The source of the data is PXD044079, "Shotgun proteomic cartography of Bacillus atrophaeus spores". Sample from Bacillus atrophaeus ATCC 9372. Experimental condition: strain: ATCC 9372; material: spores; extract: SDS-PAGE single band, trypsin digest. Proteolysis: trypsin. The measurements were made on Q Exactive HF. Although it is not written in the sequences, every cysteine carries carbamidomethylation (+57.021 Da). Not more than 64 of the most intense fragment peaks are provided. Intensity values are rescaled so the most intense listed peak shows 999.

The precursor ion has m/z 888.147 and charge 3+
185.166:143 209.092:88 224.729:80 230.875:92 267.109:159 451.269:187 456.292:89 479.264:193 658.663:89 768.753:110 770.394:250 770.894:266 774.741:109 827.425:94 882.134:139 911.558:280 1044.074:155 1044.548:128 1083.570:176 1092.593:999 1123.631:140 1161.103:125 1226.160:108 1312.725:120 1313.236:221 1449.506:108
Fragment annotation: 911.558 (y8), 456.292 (y8²⁺), 1123.631 (y10), 1044.074 (y20²⁺), 1092.593 (y21²⁺), 1161.103 (y22²⁺), 479.264 (b4), 770.394 (b15²⁺), 1083.570 (y21-H2O²⁺), 185.166 (a2), 451.269 (a4), 882.134 (precursor-H2O³⁺), 267.109 (internal-EH), 770.894 (b15²⁺+i)
Putative peptide: LVEHPSIAEAGVIGKPDPVRGEIIK with a calcium ion in place of two protons (+37.947 Da) (unlocalised)
Probability: 0.40
Measured neutral mass: 2661.419 Da